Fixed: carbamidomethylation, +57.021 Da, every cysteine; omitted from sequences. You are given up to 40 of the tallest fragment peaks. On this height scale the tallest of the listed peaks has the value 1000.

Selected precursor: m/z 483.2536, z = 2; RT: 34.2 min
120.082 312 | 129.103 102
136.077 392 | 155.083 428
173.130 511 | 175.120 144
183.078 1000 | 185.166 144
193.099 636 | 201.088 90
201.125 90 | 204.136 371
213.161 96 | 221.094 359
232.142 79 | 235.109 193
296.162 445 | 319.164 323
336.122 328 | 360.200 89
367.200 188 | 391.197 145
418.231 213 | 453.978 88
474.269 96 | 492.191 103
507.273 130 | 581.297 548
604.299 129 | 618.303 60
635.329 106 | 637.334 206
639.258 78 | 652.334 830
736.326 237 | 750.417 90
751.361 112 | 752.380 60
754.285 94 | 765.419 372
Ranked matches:
- [Acetyl]-SALAYVDGK, 99%
Calculated monoisotopic mass: 964.4866 Da; Precursor mass error: +6.3 ppm; Matched intensity: 51%; Organism: Homo sapiens; Measured neutral mass: 964.493 Da
Peak annotations:
183.078 b2-H2O+
652.334 y6+
581.297 y5+
296.162 b3-H2O+
136.077 imm Y
765.419 y7+
204.136 y2+
319.164 y3+
418.231 y4+
235.109 AY internal
367.200 b4-H2O+
129.103 y1-H2O+
201.088 b2+

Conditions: Sample origin: Homo sapiens. enzyme=trypsin. Fragment ions were generated by HCD.